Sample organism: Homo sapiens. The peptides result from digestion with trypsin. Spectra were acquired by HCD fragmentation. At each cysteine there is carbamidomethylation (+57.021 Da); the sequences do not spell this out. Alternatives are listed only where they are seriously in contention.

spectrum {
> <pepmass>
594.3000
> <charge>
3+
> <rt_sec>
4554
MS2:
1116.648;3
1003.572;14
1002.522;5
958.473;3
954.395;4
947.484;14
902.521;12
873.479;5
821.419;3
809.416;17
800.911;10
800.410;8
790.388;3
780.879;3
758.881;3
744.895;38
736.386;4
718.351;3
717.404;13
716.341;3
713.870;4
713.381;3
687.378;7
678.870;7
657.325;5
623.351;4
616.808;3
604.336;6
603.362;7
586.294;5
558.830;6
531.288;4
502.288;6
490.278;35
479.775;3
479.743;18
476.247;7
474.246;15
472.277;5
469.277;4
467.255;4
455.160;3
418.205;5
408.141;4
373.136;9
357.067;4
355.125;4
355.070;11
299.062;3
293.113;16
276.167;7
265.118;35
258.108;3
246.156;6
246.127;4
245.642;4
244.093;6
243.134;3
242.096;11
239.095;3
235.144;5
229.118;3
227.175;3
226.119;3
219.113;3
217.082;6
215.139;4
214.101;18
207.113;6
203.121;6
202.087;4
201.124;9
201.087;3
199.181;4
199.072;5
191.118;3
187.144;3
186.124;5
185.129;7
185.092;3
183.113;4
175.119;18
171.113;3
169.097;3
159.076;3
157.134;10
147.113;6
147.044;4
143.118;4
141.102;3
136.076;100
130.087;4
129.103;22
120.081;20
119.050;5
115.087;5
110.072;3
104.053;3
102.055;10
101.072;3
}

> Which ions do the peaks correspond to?
ion	m/z
y1 +R	175.119
y4 +PAF	490.278
y4^2+	245.642
y5 +L	603.362
y6 +N	717.404
y8 +GK	902.521
y9 +T	1003.572
y9^2+	502.288
y10 +L	1116.648
y10^2+	558.830
y11^2+ +E	623.351
y12^2+ +Q	687.378
y13^2+ +D	744.895
y14^2+ +E	809.416
b2 +YE	293.113
b3 +D	408.141
y12-17^2+	678.870
y13-17^2+	736.386
y14-18^2+	800.410
a2	265.118
internal PA-28	141.102
internal TG	159.076
internal PA	169.097
internal GK	186.124
internal LT-28	187.144
internal AF-28	191.118
internal LT	215.139
internal AF	219.113
internal EL	243.134
internal DQ	244.093
internal QE	258.108
internal EDQ-18	355.125
internal EDQ	373.136
imm. Q	101.072
imm. E	102.055
imm. F	120.081
imm. Y	136.076
y14-18^2+ 13C	800.911

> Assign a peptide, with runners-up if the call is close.
YEDQELTGKNLPAFR (99%)